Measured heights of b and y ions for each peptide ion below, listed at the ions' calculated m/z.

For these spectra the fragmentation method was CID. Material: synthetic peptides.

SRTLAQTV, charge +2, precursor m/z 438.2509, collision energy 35
219.134 | 68 y2
244.140 | 7 b2
265.158 | 1 b5++
329.188 | 7 b6++
345.188 | 2 b3
347.193 | 20 y3
379.711 | 99 b7++
418.230 | 12 y4
458.272 | 20 b4
529.309 | 30 b5
531.314 | 1 y5
632.361 | 14 y6
657.368 | 100 b6
758.416 | 55 b7

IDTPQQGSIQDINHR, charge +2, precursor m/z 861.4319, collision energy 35
312.178 | 22 y2
330.166 | 4 b3
426.221 | 17 y3
427.219 | 7 b4
520.268 | 12 y9++
539.305 | 18 y4
555.277 | 6 b5
584.297 | 3 y10++
654.332 | 38 y5
683.336 | 4 b6
696.853 | 99 y12++
740.357 | 13 b7
747.376 | 100 y13++
774.376 | 15 b14++
782.390 | 23 y6
804.890 | 14 y14++
827.389 | 11 b8
895.474 | 13 y7
940.473 | 4 b9
982.506 | 12 y8
1039.528 | 54 y9
1068.532 | 8 b10
1167.587 | 17 y10
1183.559 | 18 b11
1295.645 | 1 y11
1296.643 | 10 b12
1547.745 | 6 b14

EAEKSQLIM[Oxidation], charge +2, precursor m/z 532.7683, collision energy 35
166.053 | 91 y1
201.087 | 4 b2
273.132 | 1 b5++
279.137 | 63 y2
330.130 | 5 b3
337.161 | 1 b6++
368.207 | 2 y6++
392.221 | 24 y3
432.728 | 3 y7++
450.245 | 11 b8++
458.225 | 28 b4
468.247 | 7 y8++
520.280 | 8 y4
545.257 | 3 b5
607.312 | 13 y5
673.315 | 12 b6
735.407 | 13 y6
786.399 | 33 b7
864.450 | 20 y7
899.483 | 100 b8
935.487 | 1 y8

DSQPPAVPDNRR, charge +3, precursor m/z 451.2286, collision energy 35
175.119 | 2 y1
203.066 | 2 b2
223.135 | 2 y3++
329.175 | 1 y5++
331.125 | 4 b3
331.220 | 4 y2
378.709 | 3 y6++
414.228 | 2 y7++
428.178 | 3 b4
445.263 | 7 y3
462.754 | 6 y8++
511.281 | 100 y9++
525.230 | 1 b5
560.290 | 1 y4
575.310 | 10 y10++
589.283 | 1 b11++
596.267 | 1 b6
618.826 | 1 y11++
657.343 | 1 y5
695.336 | 1 b7
756.411 | 1 y6
827.448 | 1 y7
907.416 | 1 b9
924.501 | 1 y8

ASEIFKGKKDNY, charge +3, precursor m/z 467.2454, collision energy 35
159.076 | 9 b2
182.081 | 5 y1
270.127 | 8 y4++
288.119 | 4 b3
296.124 | 2 y2
334.174 | 2 y5++
362.685 | 3 y6++
367.198 | 2 b7++
401.203 | 4 b4
411.151 | 1 y3
426.732 | 4 y7++
431.245 | 1 b8++
495.293 | 1 b9++
500.267 | 28 y8++
539.246 | 2 y4
548.271 | 6 b5
552.806 | 6 b10++
556.809 | 38 y9++
609.828 | 13 b11++
621.330 | 100 y10++
664.846 | 53 y11++
667.341 | 1 y5
676.366 | 1 b6
724.362 | 4 y6
733.388 | 1 b7
852.457 | 1 y7
861.483 | 1 b8
999.526 | 1 y8
1104.605 | 1 b10
1112.610 | 1 y9

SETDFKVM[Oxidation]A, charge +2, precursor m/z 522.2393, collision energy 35
217.082 | 53 b2
237.090 | 9 y2
306.165 | 1 y5++
318.130 | 7 b3
336.159 | 7 y3
354.664 | 1 b6++
363.678 | 3 y6++
404.198 | 2 b7++
414.202 | 22 y7++
433.157 | 35 b4
464.254 | 25 y4
477.715 | 53 b8++
580.225 | 4 b5
611.322 | 21 y5
708.320 | 2 b6
726.349 | 21 y6
807.388 | 15 b7
827.397 | 100 y7
954.424 | 1 b8
956.439 | 2 y8

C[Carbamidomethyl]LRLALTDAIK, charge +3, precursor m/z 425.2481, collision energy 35
147.113 | 8 y1
166.121 | 1 y3++
215.615 | 4 b3++
223.634 | 2 y4++
260.197 | 3 y2
272.157 | 9 b4++
274.122 | 23 b2
274.158 | 23 y5++
307.676 | 43 b5++
330.700 | 21 y6++
331.234 | 23 y3
364.218 | 32 b6++
366.219 | 4 y7++
414.742 | 22 b7++
430.223 | 5 b3
446.261 | 26 y4
472.255 | 18 b8++
500.811 | 32 y9++
507.774 | 100 b9++
543.307 | 14 b4
547.309 | 72 y5
557.353 | 16 y10++
564.316 | 15 b10++
614.344 | 42 b5
660.393 | 33 y6
727.428 | 10 b6
731.430 | 3 y7
828.476 | 1 b7
844.514 | 1 y8
943.503 | 1 b8
1014.540 | 2 b9

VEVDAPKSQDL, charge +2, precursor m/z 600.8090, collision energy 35
229.118 | 46 b2
247.129 | 7 y2
328.187 | 14 b3
344.187 | 2 y6++
370.203 | 1 b7++
375.187 | 1 y3
379.706 | 2 y7++
413.719 | 1 b8++
437.219 | 1 y8++
443.214 | 12 b4
462.219 | 2 y4
477.748 | 3 b9++
486.753 | 27 y9++
514.251 | 30 b5
535.262 | 42 b10++
551.275 | 2 y10++
590.314 | 2 y5
611.304 | 1 b6
687.367 | 100 y6
739.398 | 2 b7
758.404 | 29 y7
826.430 | 2 b8
873.431 | 54 y8
954.489 | 19 b9
972.500 | 69 y9
1069.516 | 5 b10
1101.542 | 2 y10

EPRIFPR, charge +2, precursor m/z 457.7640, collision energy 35
175.119 | 1 y1
227.103 | 1 b2
266.666 | 1 y4++
272.172 | 1 y2
344.716 | 1 y5++
383.204 | 1 b3
393.243 | 100 y6++
419.240 | 1 y3
496.288 | 1 b4
532.324 | 1 y4
643.356 | 1 b5
688.425 | 1 y5
740.409 | 1 b6
785.478 | 1 y6

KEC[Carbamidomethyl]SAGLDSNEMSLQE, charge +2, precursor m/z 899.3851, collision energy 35
258.145 | 4 b2
276.119 | 4 y2
389.203 | 3 y3
418.175 | 2 b3
431.192 | 1 b8++
476.235 | 4 y4
505.208 | 3 b4
531.730 | 1 b10++
576.245 | 11 b5
596.251 | 2 b11++
607.276 | 7 y5
633.266 | 3 b6
705.287 | 5 b13++
736.318 | 7 y6
746.350 | 26 b7
761.829 | 13 b14++
825.859 | 100 b15++
850.361 | 8 y7
861.377 | 17 b8
937.393 | 4 y8
948.409 | 5 b9
1052.420 | 10 y9
1062.452 | 8 b10
1165.504 | 5 y10
1191.495 | 16 b11
1222.526 | 9 y11
1293.563 | 3 y12
1322.535 | 28 b12
1380.595 | 3 y13
1409.567 | 10 b13
1522.651 | 32 b14
1540.625 | 4 y14
1650.710 | 1 b15
1669.668 | 1 y15

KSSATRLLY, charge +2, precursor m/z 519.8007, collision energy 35
182.081 | 48 y1
216.134 | 7 b2
295.165 | 3 y2
303.166 | 1 b3
316.180 | 1 b6++
372.722 | 4 b7++
374.203 | 1 b4
408.249 | 1 y3
429.264 | 100 b8++
564.350 | 3 y4
631.352 | 1 b6
665.398 | 6 y5
736.435 | 9 y6
744.436 | 5 b7
823.467 | 38 y7
857.520 | 43 b8
910.499 | 95 y8